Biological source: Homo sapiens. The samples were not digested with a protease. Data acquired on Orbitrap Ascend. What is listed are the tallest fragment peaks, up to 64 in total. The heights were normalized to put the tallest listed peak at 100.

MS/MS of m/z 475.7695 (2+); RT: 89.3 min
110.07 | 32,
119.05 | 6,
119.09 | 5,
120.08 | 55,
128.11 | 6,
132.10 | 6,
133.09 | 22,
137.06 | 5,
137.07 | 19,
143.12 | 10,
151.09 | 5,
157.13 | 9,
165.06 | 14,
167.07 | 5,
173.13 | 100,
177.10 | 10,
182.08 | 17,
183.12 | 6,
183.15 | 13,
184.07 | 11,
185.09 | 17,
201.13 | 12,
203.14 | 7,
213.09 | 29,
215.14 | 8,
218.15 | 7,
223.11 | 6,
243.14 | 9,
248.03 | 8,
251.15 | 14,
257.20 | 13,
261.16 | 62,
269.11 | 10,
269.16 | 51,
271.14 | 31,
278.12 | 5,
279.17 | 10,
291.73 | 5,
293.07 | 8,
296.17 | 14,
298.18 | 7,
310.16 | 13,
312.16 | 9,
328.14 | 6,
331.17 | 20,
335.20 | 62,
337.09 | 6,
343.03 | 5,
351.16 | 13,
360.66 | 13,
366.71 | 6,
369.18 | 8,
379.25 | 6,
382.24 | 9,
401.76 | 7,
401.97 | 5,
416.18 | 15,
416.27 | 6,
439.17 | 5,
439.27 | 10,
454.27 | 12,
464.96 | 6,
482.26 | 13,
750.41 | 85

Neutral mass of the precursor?
(m/z − 1.00728) × 2 = 949.524 Da.

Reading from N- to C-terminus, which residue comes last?
Leucine or isoleucine, i.e. L/I.

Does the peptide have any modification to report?
No, none.

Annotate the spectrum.
- 110.07: imm(H)
- 132.10: y_1
- 173.13: a_2
- 251.15: y_2-H2O
- 269.16: y_2
- 298.18: b_3
- 312.16: internal-PDV
- 366.71: y_7-H2O++
- 369.18: internal-PDVG
- 382.24: y_3
- 439.27: y_4
- 482.26: internal-PDVGL
- 750.41: y_7

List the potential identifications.
1) SIPDVGLHL | very high

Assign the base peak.
At m/z 173.13: a_2, corresponding to the first 2 residues (SI), charge 1+, minus CO.

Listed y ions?
y1, y2, y3, y4 and y7.